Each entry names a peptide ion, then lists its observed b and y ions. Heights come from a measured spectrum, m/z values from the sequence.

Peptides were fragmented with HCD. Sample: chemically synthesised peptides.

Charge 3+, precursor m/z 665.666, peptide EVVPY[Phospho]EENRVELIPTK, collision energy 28
147.113	8	y1
229.118	41	b2
248.160	1	y2
328.187	6	b3
345.213	40	y3
458.297	2	y4
535.322	1	y9(2+)
571.381	2	y5
648.287	2	b10(2+)
785.879	4	y12(2+)
825.892	7	b13(2+)
834.406	100	y13(2+)
883.940	16	y14(2+)

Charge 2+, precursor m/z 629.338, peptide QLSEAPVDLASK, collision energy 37
147.113	18	y1
234.145	43	y2
242.150	20	b2
305.182	31	y3
329.182	8	b3
365.211	19	y7(2+)
400.729	1	y8(2+)
418.266	42	y4
533.293	38	y5
565.309	6	y11(2+)
632.361	11	y6
729.414	100	y7
800.451	36	y8
929.494	8	y9
1016.526	34	y10
1129.610	3	y11

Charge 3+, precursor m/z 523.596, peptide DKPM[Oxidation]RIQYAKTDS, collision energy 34
106.050	3	y1
221.077	5	y2
244.129	13	b2
322.124	5	y3
322.663	1	b5(2+)
443.234	4	b7(2+)
450.219	9	y4
541.285	2	y9(2+)
560.284	2	b9(2+)
614.803	5	y10(2+)
624.332	3	b10(2+)
663.330	100	y11(2+)
674.856	2	b11(2+)
684.320	4	y6

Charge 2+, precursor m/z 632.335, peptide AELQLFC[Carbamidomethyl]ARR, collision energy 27
175.119	25	y1
201.087	19	b2
314.171	8	b3
355.182	1	y5(2+)
402.257	3	y3
411.724	2	y6(2+)
442.230	10	b4
475.753	7	y7(2+)
532.295	100	y8(2+)
555.314	5	b5
562.288	4	y4
596.816	3	y9(2+)
702.382	2	b6
709.356	8	y5
822.440	4	y6
950.499	2	y7
1089.551	15	b9

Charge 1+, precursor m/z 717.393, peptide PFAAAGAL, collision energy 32
132.102	2	y1
203.139	2	y2
245.128	45	b2
260.160	3	y3
316.166	100	b3
331.198	4	y4
387.203	64	b4
402.235	3	y5
458.240	21	b5
473.272	4	y6
515.261	28	b6
586.298	18	b7

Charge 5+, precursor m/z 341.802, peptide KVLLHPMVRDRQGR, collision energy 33
175.119	13	y1
232.140	4	y2
258.654	16	y4(2+)
296.170	3	y7(3+)
316.167	4	y5(2+)
339.851	14	y8(3+)
341.255	3	b3
360.199	7	y3
372.201	100	y9(3+)
417.888	18	y10(3+)
443.752	2	y7(2+)
454.339	2	b4
455.582	5	y11(3+)
493.277	5	y12(3+)
509.272	3	y8(2+)
516.300	3	y4
557.799	33	y9(2+)
626.328	2	y10(2+)

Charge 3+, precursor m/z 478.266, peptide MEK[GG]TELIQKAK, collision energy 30
147.113	44	y1
218.150	20	y2
261.090	14	b2
294.197	21	y5(2+)
346.245	36	y3
350.739	11	y6(2+)
367.163	9	b5(2+)
474.303	100	y4
503.228	12	b3
586.854	41	y9(2+)
587.388	99	y5
604.276	13	b4
608.324	9	b9(2+)
651.375	32	y10(2+)
700.472	35	y6
733.319	55	b5
846.403	64	b6
930.562	13	y8

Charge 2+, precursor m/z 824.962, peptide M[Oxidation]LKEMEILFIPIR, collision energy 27
175.119	17	y1
261.127	33	b2
385.256	85	y3
389.222	14	b3
498.340	30	y4
518.264	28	b4
645.408	51	y5
649.305	12	b5
694.902	61	y11(2+)
758.492	34	y6
778.347	17	b6
871.576	31	y7
891.431	17	b7
1000.619	39	y8
1004.516	23	b8
1131.659	62	y9
1151.584	18	b9
1260.702	100	y10
1264.668	32	b10
1388.797	35	y11

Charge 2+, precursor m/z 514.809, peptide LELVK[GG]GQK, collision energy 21
147.113	10	y1
243.134	83	b2
275.171	3	y2
332.193	26	y3
356.218	31	b3
393.745	36	y6(2+)
455.286	12	b4
458.267	13	y7(2+)
574.331	40	y4
673.399	38	y5
697.424	20	b5
754.446	3	b6
786.483	100	y6
882.504	12	b7
915.526	14	y7

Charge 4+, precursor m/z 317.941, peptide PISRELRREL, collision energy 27
287.177	19	y4(2+)
343.719	22	y5(2+)
353.540	100	y8(3+)
391.235	99	y9(3+)
408.240	2	y6(2+)
529.807	5	y8(2+)
583.320	2	b5

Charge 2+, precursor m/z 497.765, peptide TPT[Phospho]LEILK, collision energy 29
147.113	25	y1
199.108	26	b2
260.197	15	y2
373.281	13	y3
447.241	100	y7(2+)
502.324	16	y4
615.408	19	y5
622.248	9	b5
735.332	6	b6